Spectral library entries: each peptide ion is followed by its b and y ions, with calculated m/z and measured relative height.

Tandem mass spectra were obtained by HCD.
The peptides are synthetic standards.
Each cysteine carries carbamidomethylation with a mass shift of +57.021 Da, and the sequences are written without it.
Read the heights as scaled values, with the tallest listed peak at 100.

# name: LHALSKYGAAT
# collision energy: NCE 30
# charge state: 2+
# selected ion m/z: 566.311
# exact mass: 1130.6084
# MZ  RelativeIntensity  annotation
120.066  9  y1
191.103  5  y2
251.150  100  b2
322.187  41  b3
435.271  7  b4
441.240  3  y9^2
471.264  5  b9^2
482.225  3  y5
506.782  13  b10^2
509.769  67  y10^2
522.303  3  b5
610.320  6  y6
697.352  18  y7
810.436  22  y8
870.483  8  b8
881.473  65  y9
941.520  3  b9
1012.557  2  b10
//

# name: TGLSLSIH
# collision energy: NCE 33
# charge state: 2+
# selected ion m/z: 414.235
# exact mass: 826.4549
# MZ  RelativeIntensity  annotation
156.077  100  y1
159.076  25  b2
269.161  20  y2
272.160  4  b3
356.193  20  y3
359.193  2  b4
469.277  13  y4
556.309  58  y5
669.393  12  y6
726.414  14  y7
//

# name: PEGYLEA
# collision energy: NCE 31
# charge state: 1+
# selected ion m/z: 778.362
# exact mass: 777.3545
# MZ  RelativeIntensity  annotation
219.098  7  y2
227.103  52  b2
284.124  91  b3
332.182  8  y3
447.187  100  b4
560.271  44  b5
689.314  29  b6
//

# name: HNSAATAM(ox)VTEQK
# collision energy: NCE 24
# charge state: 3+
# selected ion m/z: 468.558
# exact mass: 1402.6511
# MZ  RelativeIntensity  annotation
147.113  19  y1
275.171  10  y2
291.635  13  b6^2
302.669  8  y5^2
327.154  23  b7^2
376.186  15  y6^2
400.671  24  b8^2
404.214  19  y3
410.178  13  b4
411.705  11  y7^2
481.215  40  b5
500.729  13  b10^2
505.262  100  y4
565.251  10  b11^2
582.263  32  b6
604.330  88  y5
653.300  47  b7
751.365  61  y6
800.336  39  b8
822.403  20  y7
//

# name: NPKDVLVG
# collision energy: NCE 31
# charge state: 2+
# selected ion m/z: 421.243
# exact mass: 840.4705
# MZ  RelativeIntensity  annotation
175.108  36  y2
212.103  2  b2
334.192  5  b6^2
340.198  2  b3
364.221  2  y7^2
455.225  5  b4
554.293  32  b5
667.377  100  b6
//

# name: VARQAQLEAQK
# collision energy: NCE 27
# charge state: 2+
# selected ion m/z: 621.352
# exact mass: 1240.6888
# MZ  RelativeIntensity  annotation
147.113  57  y1
171.113  6  b2
275.171  36  y2
327.214  8  b3
327.688  8  b6^2
346.208  66  y3
384.230  9  b7^2
448.751  36  b8^2
475.251  25  y4
484.270  30  b9^2
526.310  13  b5
536.299  6  y9^2
548.299  19  b10^2
571.817  9  y10^2
588.335  19  y5
654.368  42  b6
716.394  8  y6
767.452  42  b7
787.431  4  y7
896.495  100  b8
915.489  9  y8
967.532  87  b9
1095.591  79  b10
//

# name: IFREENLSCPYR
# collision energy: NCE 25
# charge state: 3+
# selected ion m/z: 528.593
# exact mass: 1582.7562
# MZ  RelativeIntensity  annotation
175.119  6  y1
218.121  14  y3^2
298.136  14  y4^2
341.652  4  y5^2
395.198  33  b6^2
435.235  100  y3
451.740  13  b7^2
495.256  14  b8^2
575.271  3  b9^2
595.266  75  y4
662.309  22  y10^2
675.346  9  b5
682.298  97  y5
735.843  41  y11^2
789.389  74  b6
795.382  5  y6
902.473  24  b7
989.505  11  b8
1149.536  3  b9
//

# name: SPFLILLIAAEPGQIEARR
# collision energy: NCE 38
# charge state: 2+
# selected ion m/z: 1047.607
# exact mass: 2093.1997
# MZ  RelativeIntensity  annotation
175.119  51  y1
185.092  26  b2
332.160  100  b3
402.257  15  y3
445.245  94  b4
558.329  69  b5
671.413  49  b6
784.497  21  b7
926.517  49  y8
1126.596  18  y10
1197.633  25  y11
1310.718  36  y12
1423.802  16  y13
1536.886  20  y14
//

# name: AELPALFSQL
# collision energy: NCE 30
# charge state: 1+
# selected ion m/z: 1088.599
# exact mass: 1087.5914
# MZ  RelativeIntensity  annotation
201.087  25  b2
260.160  11  y2
314.171  40  b3
347.193  19  y3
411.224  12  b4
482.261  100  b5
494.261  17  y4
595.345  58  b6
742.413  27  b7
775.435  81  y7
829.445  9  b8
888.519  13  y8
//

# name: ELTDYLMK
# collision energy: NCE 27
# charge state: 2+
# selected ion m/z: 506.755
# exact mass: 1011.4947
# MZ  RelativeIntensity  annotation
147.113  35  y1
243.134  11  b2
278.153  39  y2
385.691  30  y6^2
391.237  26  y3
554.301  46  y4
669.328  53  y5
770.375  100  y6
883.459  4  y7
//

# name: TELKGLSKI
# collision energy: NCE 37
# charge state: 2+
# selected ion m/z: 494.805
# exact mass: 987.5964
# MZ  RelativeIntensity  annotation
132.102  20  y1
231.098  100  b2
260.197  18  y2
323.218  6  y6^2
344.182  8  b3
347.229  17  y3
379.760  5  y7^2
429.258  3  b8^2
460.313  4  y4
472.277  2  b4
517.334  29  y5
529.298  12  b5
642.382  10  b6
645.429  42  y6
729.414  12  b7
758.513  25  y7
857.509  5  b8
887.556  4  y8
//